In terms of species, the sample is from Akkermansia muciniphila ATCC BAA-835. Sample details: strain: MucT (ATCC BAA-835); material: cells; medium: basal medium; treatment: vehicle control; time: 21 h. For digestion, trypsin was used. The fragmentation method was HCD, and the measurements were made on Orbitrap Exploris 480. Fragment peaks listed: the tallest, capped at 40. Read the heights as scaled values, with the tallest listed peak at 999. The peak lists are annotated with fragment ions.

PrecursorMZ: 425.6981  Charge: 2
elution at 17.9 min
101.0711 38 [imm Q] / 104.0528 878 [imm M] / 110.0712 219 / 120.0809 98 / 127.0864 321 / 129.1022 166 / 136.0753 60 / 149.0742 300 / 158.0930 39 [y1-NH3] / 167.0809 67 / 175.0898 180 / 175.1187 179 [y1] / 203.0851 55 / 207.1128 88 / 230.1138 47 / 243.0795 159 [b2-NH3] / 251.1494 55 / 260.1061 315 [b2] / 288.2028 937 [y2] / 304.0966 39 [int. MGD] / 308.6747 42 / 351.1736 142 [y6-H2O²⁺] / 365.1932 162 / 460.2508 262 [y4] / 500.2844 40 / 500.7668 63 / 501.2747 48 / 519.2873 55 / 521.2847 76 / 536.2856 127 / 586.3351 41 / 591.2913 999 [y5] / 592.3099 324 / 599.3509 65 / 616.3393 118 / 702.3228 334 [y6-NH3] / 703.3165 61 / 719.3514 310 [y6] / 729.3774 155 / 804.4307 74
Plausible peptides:
- MQMGDLR 99%
Elemental formula: C33H59N11O11S2
Calculated mass: 849.3837 Da
Precursor error: -2.4 ppm
Bond coverage: 5 of 6
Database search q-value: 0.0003
Protein match: Uncharacterized protein (Amuc_1717, B2UMH9)
Species: Akkermansia muciniphila
Residues whose order the peaks leave open: G4-D5